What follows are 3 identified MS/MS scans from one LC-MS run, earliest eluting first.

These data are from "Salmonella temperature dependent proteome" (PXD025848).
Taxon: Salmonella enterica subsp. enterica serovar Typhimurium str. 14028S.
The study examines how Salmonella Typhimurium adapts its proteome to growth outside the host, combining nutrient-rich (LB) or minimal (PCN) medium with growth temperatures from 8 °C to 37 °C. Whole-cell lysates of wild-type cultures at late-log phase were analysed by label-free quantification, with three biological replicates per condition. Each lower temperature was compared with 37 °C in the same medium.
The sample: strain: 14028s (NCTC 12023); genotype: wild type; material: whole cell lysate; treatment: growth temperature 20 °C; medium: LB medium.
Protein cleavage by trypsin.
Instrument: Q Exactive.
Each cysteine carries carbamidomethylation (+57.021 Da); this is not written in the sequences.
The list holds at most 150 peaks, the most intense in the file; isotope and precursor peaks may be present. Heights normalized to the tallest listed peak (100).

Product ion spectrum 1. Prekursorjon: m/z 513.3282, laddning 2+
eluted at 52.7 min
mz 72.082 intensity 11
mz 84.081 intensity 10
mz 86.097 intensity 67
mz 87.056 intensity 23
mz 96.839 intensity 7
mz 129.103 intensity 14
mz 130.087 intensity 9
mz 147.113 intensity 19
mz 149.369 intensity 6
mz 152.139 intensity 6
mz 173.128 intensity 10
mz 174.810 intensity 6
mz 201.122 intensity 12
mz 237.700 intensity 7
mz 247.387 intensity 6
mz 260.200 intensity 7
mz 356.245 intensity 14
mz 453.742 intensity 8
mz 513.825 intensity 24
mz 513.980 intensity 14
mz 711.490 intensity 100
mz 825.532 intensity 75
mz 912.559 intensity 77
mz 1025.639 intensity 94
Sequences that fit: {"LSNPVRLVK": 0.99}
Labelled peaks: 72.082 -> V immonium; 84.081 -> K-NH3 immonium; 86.097 -> L/I immonium; 87.056 -> N immonium; 129.103 -> y1-H2O+; 130.087 -> y1-NH3+; 147.113 -> y1+; 173.128 -> a2+; 201.122 -> b2+; 356.245 -> y6++; 711.490 -> y6+; 825.532 -> y7+; 912.559 -> y8+; 1025.639 -> parent+

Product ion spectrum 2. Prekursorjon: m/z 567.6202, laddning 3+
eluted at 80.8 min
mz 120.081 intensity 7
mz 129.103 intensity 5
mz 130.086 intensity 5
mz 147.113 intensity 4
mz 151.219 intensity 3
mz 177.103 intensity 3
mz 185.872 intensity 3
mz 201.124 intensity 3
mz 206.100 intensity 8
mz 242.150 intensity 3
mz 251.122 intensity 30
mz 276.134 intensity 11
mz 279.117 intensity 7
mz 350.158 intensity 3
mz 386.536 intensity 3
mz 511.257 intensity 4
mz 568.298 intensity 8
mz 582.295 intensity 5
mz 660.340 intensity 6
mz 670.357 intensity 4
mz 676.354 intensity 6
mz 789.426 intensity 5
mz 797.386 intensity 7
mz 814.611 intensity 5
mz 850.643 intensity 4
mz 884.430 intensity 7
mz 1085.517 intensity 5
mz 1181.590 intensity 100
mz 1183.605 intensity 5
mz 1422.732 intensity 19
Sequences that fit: {"MFAGLPSLSHEQQQK": 0.99}
Labelled peaks: 120.081 -> F immonium; 129.103 -> y1-H2O+; 130.086 -> y1-NH3+; 147.113 -> y1+; 201.124 -> SL internal; 242.150 -> AGL internal; 251.122 -> a2+; 276.134 -> FAG internal; 279.117 -> b2+; 350.158 -> b3+; 582.295 -> y10-H2O++; 660.340 -> y5+; 676.354 -> y12++; 797.386 -> y6+; 884.430 -> y7+; 1181.590 -> y10+; 1422.732 -> y13+

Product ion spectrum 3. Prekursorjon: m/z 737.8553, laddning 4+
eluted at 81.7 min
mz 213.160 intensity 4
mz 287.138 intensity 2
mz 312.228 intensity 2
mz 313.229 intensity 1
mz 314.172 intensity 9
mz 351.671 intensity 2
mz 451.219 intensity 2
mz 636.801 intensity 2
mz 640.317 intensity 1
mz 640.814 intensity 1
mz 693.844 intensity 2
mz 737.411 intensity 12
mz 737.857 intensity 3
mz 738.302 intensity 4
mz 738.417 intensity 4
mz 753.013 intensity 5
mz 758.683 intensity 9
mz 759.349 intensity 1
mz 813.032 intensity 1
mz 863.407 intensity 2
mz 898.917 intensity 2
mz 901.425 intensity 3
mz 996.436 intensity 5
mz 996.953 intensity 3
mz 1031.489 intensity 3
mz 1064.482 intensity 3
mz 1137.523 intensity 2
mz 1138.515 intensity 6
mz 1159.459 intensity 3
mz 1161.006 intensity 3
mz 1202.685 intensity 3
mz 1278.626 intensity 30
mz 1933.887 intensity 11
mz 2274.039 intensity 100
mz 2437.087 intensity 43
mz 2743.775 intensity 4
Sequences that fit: {"AEIVVYPDAGHAFNADYRPGYHEASAK": 0.90}
Labelled peaks: 213.160 -> IV internal; 312.228 -> IVV internal; 314.172 -> b3+; 737.857 -> parent++++; 758.683 -> y21+++; 813.032 -> y22+++; 863.407 -> y15++; 898.917 -> y16++; 1031.489 -> y19++; 1137.523 -> y21++; 1278.626 -> y11+; 1933.887 -> y17+; 2274.039 -> y21+; 2437.087 -> y22+